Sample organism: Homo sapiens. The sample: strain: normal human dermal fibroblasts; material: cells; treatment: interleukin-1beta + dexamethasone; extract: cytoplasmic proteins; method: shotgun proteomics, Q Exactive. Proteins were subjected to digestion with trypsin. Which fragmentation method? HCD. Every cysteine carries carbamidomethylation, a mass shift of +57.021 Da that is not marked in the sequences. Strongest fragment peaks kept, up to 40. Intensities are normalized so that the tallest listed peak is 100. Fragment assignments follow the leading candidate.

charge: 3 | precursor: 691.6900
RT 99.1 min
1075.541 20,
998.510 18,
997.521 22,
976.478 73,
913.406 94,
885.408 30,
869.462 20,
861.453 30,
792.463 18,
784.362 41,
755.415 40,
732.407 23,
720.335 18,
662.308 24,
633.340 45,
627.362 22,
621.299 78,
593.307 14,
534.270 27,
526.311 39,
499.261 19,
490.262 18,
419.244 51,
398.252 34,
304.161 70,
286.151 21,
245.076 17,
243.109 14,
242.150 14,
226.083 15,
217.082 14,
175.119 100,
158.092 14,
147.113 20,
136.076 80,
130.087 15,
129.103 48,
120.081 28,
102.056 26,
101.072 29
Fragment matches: y1 +R (175.119) | y3 +IM (419.244) | y4 +D (534.270) | y5 +V (633.340) | y6 +V (732.407) | y7 +E (861.453) | y8 +D (976.478) | y9 +V (1075.541) | b3 +RLQ (398.252) | b4 +Q (526.311) | b5 +T (627.362) | b6 +Q (755.415) | b7 +N (869.462) | b8 +Q (997.521) | b8++ (499.261) | y1-NH3 (158.092) | y10-H2O++ (593.307) | b8-H2O++ (490.262) | internal-DE-CO (217.082) | internal-LQ (242.150) | internal-QN (243.109) | internal-DE (245.076) | immonium Q (101.072) | immonium E (102.056)
Potential peptides: {"RLQQTQNQVDEVVDIMR selected as M+1": 0.90}
Formula: C85H146N28O30S
Calculated monoisotopic mass: 2071.0480 Da
Share of listed intensity explained: 54%
Source protein: Vesicle-associated membrane protein 3 (VAMP3, Q15836)
Organism: Homo sapiens
Residues whose order the peaks leave open: R1-Q3, I15-M16